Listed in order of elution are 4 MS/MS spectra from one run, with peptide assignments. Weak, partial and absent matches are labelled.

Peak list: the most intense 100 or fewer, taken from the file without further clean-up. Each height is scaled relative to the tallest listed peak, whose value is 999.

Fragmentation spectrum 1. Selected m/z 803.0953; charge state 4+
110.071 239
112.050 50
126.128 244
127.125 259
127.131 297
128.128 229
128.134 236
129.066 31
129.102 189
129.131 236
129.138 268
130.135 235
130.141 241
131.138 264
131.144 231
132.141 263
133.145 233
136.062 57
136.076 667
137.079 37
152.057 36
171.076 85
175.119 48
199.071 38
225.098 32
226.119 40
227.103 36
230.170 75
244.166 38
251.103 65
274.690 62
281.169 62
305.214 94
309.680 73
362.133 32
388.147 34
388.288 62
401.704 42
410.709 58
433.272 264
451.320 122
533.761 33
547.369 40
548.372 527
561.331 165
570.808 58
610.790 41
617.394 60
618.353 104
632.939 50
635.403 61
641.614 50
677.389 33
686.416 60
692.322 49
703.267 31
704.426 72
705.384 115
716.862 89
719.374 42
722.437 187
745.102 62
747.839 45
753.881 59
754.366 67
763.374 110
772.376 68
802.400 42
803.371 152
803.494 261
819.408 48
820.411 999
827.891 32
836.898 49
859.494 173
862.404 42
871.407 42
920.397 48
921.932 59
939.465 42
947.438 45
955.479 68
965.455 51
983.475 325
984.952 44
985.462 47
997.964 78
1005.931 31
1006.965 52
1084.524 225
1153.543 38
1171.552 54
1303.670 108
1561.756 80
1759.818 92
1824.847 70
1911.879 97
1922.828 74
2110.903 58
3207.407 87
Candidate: (tmtpro)-QQGSDYTSTS(ph)EEEYGS(ph)HHSSPK(tmtpro)
Estimated confidence: favoured
Could also be: (tmtpro)-QQGSDYTST(ph)S(ph)EEEYGSHHSSPK(tmtpro) - outside chance; (tmtpro)-QQGSDYTST(ph)SEEEYGS(ph)HHSSPK(tmtpro) - outside chance
The peaks do not settle the modification site.
Protein's organism: Rattus norvegicus
Annotation (top candidate): 110.071 (immonium H), 126.128 (reporter), 127.125 (reporter), 127.131 (reporter), 128.128 (reporter), 128.134 (reporter), 129.131 (reporter), 129.138 (reporter), 130.135 (reporter), 130.141 (reporter), 131.138 (reporter), 131.144 (reporter), 132.141 (reporter), 133.145 (reporter), 136.076 (immonium Y), 137.079 (immonium Y isotope), 225.098 (int HS), 274.690 (y2++), 305.214 (intact tag), 388.147 (int QGSD), 433.272 (b1), 451.320 (y1), 548.372 (y2), 561.331 (b2), 610.790 (y8++), 617.394 (y3-H2O), 618.353 (b3), 635.403 (y3), 677.389 (a4), 692.322 (y9++), 704.426 (y4-H2O), 705.384 (b4), 722.437 (y4), 747.839 (y10-H2O++), 772.376 (y11-H3PO4++), 820.411 (b5), 836.898 (y12-H3PO4++), 859.494 (y5), 920.397 (y13-H3PO4++), 955.479 (a6), 965.455 (b6-H2O), 983.475 (b6), 1084.524 (b7), 1153.543 (b8-H2O), 1171.552 (b8)

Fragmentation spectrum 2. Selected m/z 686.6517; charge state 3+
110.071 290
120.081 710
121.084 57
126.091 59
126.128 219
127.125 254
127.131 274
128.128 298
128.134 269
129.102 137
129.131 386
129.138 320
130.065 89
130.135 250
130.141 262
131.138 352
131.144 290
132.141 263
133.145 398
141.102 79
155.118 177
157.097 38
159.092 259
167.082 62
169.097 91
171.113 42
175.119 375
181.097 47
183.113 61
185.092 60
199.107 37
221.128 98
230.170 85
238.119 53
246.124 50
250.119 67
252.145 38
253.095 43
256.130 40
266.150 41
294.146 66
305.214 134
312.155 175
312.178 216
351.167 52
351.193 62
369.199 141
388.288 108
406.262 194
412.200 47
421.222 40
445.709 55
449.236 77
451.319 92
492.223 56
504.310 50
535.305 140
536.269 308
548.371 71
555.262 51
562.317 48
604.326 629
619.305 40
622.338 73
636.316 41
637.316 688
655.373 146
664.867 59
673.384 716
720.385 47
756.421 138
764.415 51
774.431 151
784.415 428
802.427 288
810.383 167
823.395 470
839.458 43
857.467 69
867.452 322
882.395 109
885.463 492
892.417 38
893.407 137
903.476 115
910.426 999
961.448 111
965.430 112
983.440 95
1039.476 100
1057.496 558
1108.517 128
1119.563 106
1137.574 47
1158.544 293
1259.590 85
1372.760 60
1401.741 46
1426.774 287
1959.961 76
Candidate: (tmtpro)-TES(ph)PTTFSWTSHHR
Estimated confidence: secure
Protein's organism: Rattus norvegicus; Residues whose order the peaks leave open: S3-P4
Annotation: 110.071 (immonium H), 120.081 (immonium F), 121.084 (immonium F isotope), 126.128 (reporter), 127.125 (reporter), 127.131 (reporter), 128.128 (reporter), 128.134 (reporter), 129.131 (reporter), 129.138 (reporter), 130.135 (reporter), 130.141 (reporter), 131.138 (reporter), 131.144 (reporter), 132.141 (reporter), 133.145 (reporter), 159.092 (immonium W), 171.113 (int PT-CO), 175.119 (y1), 181.097 (int PT-H2O), 199.107 (int PT), 305.214 (intact tag), 312.178 (y2), 406.262 (b1), 412.200 (y6++), 449.236 (y3), 535.305 (b2), 536.269 (y4), 604.326 (b3-H3PO4), 619.305 (y5-H2O), 637.316 (y5), 802.427 (b5-H3PO4), 823.395 (y6), 882.395 (b5-H2O), 892.417 (y7-H2O), 893.407 (y7-NH3), 903.476 (b6-H3PO4), 910.426 (y7), 983.440 (b6-H2O), 1039.476 (y8-H2O), 1057.496 (y8), 1137.574 (b8-H3PO4), 1158.544 (y9), 1259.590 (y10)

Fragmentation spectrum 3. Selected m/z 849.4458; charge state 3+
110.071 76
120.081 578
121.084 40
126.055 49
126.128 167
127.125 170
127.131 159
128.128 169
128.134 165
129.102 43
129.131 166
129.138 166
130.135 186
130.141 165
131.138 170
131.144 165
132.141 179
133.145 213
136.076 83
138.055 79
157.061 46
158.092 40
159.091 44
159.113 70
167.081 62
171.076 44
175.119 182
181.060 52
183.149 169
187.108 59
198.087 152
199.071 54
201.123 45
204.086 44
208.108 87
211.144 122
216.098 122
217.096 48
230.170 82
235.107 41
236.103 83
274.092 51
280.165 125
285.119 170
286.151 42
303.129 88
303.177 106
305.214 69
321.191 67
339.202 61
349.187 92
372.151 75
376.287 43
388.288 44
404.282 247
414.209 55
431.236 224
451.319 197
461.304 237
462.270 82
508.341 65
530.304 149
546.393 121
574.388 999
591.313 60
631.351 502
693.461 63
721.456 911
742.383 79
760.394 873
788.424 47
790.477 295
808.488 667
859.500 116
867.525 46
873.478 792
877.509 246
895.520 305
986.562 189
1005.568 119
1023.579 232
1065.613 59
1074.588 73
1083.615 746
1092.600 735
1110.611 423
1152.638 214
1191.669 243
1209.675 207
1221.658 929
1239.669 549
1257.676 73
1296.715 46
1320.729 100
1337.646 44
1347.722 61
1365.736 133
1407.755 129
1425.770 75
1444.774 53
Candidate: (tmtpro)-VGIFSSQSVSS(ph)PLLETVQQR
Estimated confidence: secure
Protein's organism: Rattus norvegicus; Residues whose order the peaks leave open: none
Annotation: 120.081 (immonium F), 121.084 (immonium F isotope), 126.128 (reporter), 127.125 (reporter), 127.131 (reporter), 128.128 (reporter), 128.134 (reporter), 129.131 (reporter), 129.138 (reporter), 130.135 (reporter), 130.141 (reporter), 131.138 (reporter), 131.144 (reporter), 132.141 (reporter), 133.145 (reporter), 158.092 (y1-NH3), 159.113 (int SV-CO), 175.119 (y1), 183.149 (int PL-CO), 187.108 (int SV), 198.087 (int SQ-H2O), 201.123 (int TV), 211.144 (int PL), 216.098 (int SQ), 217.096 (int FS-H2O), 235.107 (int FS), 285.119 (int SSQ-H2O), 286.151 (y2-NH3), 303.129 (int SSQ), 303.177 (y2), 305.214 (intact tag), 376.287 (a1), 404.282 (b1), 414.209 (y3-NH3), 431.236 (y3), 461.304 (b2), 530.304 (y4), 546.393 (a3), 574.388 (b3), 631.351 (y5), 693.461 (a4), 721.456 (b4), 742.383 (y6-H2O), 760.394 (y6), 790.477 (b5-H2O), 808.488 (b5), 867.525 (a6), 873.478 (y7), 877.509 (b6-H2O), 895.520 (b6), 986.562 (y8), 1005.568 (b7-H2O), 1023.579 (b7), 1065.613 (y9-H2O), 1083.615 (y9), 1092.600 (b8-H2O), 1110.611 (b8), 1152.638 (y10-H3PO4), 1191.669 (b9-H2O), 1209.675 (b9), 1239.669 (y11-H3PO4), 1296.715 (b10), 1337.646 (y11), 1365.736 (b11-H3PO4), 1425.770 (y13-H3PO4)

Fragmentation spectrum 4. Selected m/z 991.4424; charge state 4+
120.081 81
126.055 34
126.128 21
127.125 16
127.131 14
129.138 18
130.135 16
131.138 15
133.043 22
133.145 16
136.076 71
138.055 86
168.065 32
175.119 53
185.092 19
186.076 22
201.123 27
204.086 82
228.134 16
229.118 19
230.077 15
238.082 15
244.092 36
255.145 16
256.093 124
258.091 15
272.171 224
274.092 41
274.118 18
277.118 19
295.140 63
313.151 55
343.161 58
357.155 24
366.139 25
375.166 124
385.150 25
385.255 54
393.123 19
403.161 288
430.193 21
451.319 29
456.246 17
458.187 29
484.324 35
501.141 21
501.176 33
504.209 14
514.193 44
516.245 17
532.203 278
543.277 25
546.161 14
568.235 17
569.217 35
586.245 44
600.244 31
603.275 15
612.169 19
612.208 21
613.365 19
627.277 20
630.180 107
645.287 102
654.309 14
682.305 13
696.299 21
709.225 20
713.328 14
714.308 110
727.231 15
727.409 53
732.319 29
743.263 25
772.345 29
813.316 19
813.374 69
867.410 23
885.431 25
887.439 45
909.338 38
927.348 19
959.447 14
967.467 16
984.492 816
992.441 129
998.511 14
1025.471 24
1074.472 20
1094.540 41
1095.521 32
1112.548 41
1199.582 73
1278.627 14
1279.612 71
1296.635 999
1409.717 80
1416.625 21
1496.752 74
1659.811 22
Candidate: (ac)-SGS(ph)FELSVQDLNDLLSDGSGC(cam)YSLPSQPC(cam)NEVIPR
Estimated confidence: favoured
Could also be: (ac)-S(ph)GSFELSVQDLNDLLSDGSGC(cam)YSLPSQPC(cam)NEVIPR - outside chance
The peaks do not settle the modification site.
Protein's organism: Rattus norvegicus
Annotation (top candidate): 120.081 (immonium F), 126.128 (reporter), 127.125 (reporter), 127.131 (reporter), 129.138 (reporter), 130.135 (reporter), 131.138 (reporter), 133.043 (immonium C(cam)), 133.145 (reporter), 136.076 (immonium Y), 175.119 (y1), 185.092 (int PS), 201.123 (int LS), 228.134 (int VQ), 229.118 (int DL), 230.077 (int ND), 244.092 (int QD), 255.145 (y2-NH3), 256.093 (b3-H3PO4), 258.091 (int PC(cam)), 272.171 (y2), 277.118 (int FE), 295.140 (int PSQ-H2O), 313.151 (int PSQ), 343.161 (int VQD), 385.255 (y3), 403.161 (b4-H3PO4), 430.193 (int SVQD), 456.246 (int VQDL), 458.187 (int DLND), 484.324 (y4), 501.141 (b4), 501.176 (int PC(cam)NE), 532.203 (b5-H3PO4), 600.244 (int PC(cam)NEV), 612.169 (b5-H2O), 613.365 (y5), 630.180 (b5), 645.287 (b6-H3PO4), 713.328 (int PC(cam)NEVI), 727.409 (y6), 732.319 (b7-H3PO4), 743.263 (b6), 887.439 (y7), 959.447 (b9-H3PO4), 967.467 (y8-NH3), 984.492 (y8), 1074.472 (b10-H3PO4), 1094.540 (y9-H2O), 1095.521 (y9-NH3), 1112.548 (y9), 1199.582 (y10), 1278.627 (y11-H2O), 1279.612 (y11-NH3), 1296.635 (y11), 1409.717 (y12), 1416.625 (b13-H3PO4), 1496.752 (y13), 1659.811 (y14)

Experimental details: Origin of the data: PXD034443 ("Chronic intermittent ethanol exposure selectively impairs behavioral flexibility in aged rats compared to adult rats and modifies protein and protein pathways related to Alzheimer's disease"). The sample was obtained from Rattus norvegicus. Sample conditions: material: hippocampus; time: young adult (8 weeks old at start); extract: phosphopeptide enrichment; tmt mix: ethanol gavage and water gavage rats; fraction: 3. Digestion was done with trypsin. The instrument in this experiment was Q Exactive HF.